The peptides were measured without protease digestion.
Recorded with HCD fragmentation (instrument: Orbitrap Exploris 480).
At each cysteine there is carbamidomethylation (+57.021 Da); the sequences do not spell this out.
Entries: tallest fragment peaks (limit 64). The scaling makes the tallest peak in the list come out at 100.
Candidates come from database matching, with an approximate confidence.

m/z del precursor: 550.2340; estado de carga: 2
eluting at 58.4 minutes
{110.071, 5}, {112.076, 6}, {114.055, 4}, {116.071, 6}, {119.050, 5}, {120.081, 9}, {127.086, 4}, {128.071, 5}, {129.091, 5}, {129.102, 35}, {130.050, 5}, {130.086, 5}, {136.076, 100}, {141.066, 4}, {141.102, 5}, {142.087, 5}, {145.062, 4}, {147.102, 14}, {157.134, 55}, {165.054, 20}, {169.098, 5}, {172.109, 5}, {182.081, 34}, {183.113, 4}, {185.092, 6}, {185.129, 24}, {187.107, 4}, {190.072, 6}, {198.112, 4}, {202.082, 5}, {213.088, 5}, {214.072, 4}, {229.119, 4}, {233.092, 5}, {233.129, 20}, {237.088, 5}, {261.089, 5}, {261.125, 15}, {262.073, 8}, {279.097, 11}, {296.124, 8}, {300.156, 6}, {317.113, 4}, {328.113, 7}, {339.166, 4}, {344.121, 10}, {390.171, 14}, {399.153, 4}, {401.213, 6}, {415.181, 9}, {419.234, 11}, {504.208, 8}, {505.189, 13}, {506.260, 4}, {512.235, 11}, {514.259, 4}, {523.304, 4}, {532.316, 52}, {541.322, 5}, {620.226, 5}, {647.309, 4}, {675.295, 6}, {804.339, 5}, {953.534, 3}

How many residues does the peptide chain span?
The peptide has 9 residues.

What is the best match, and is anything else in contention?
ALDDPYENY
P(correct): 0.99

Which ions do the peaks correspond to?
136.08 -> immonium Y | 157.13 -> a2 | 182.08 -> y1 | 185.13 -> b2 | 279.10 -> y2-NH3 | 296.12 -> y2 | 300.16 -> b3 | 328.11 -> internal-DDP | 415.18 -> b4 | 504.21 -> internal-PYEN | 505.19 -> internal-DPYE | 512.24 -> b5 | 675.30 -> b6 | 804.34 -> b7